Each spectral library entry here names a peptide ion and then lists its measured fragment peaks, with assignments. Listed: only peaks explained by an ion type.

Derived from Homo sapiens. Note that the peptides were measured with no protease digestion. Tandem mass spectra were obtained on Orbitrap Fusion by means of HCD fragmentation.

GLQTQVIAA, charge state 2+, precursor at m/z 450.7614
(84.0443,155) immonium Q-NH3
(86.0964,999) immonium L/I
(90.0549,203) y1
(101.0709,264) immonium Q
(143.1179,324) a2
(157.1336,47) internal IA-CO
(161.0921,815) y2
(171.1129,155) b2
(185.1286,97) internal IA
(185.1650,53) internal VI-CO
(212.1032,109) internal QT-H2O
(213.1599,60) internal VI
(228.1346,38) internal QV
(230.1138,173) internal QT
(242.1502,34) internal LQ
(274.1765,78) y3
(299.1718,128) b3
(329.1822,83) internal TQV
(340.1617,74) internal QTQ-H2O
(358.1723,60) internal QTQ
(373.2448,60) y4
(382.2088,67) b4-H2O
(400.2197,84) b4
(442.2655,38) internal TQVI
(457.2417,46) internal QTQV
(510.2675,75) b5-H2O
(528.2782,111) b5
(609.3358,118) b6-H2O
(610.3239,80) b6-NH3
(627.3463,352) b6
(722.4193,103) b7-H2O
(723.4109,83) b7-NH3
(740.4298,334) b7
(793.4558,26) b8-H2O
(811.4667,85) b8
Reliability: firm, 99%

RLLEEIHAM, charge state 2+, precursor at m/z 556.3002
(84.0443,12) immonium E-H2O
(86.0963,124) immonium L/I
(102.0548,23) immonium E
(104.0527,11) immonium M
(110.0712,999) immonium H
(112.0868,12) immonium R-NH3
(150.0583,50) y1
(181.1084,30) internal HA-CO
(209.1034,72) internal HA
(221.0955,32) y2
(223.1555,11) internal IH-CO
(243.1342,18) internal LE
(251.1503,25) internal IH
(253.1660,23) b2-NH3
(270.1925,12) b2
(322.1877,10) internal IHA
(358.1544,75) y3
(366.2502,11) b3-NH3
(383.2767,31) b3
(446.2563,317) b7(2+)
(471.2390,23) y4
(481.7747,139) b8(2+)
(484.3244,33) a4
(495.2927,38) b4-NH3
(512.3193,130) b4
(547.2949,14) precursor-H2O(2+)
(547.7881,12) precursor-NH3(2+)
(613.3668,255) a5
(624.3357,61) b5-NH3
(641.3617,621) b5
(726.4509,240) a6
(737.4210,21) b6-NH3
(754.4453,607) b6
(863.5094,22) a7
(891.5034,57) b7
Reliability: firm, 99%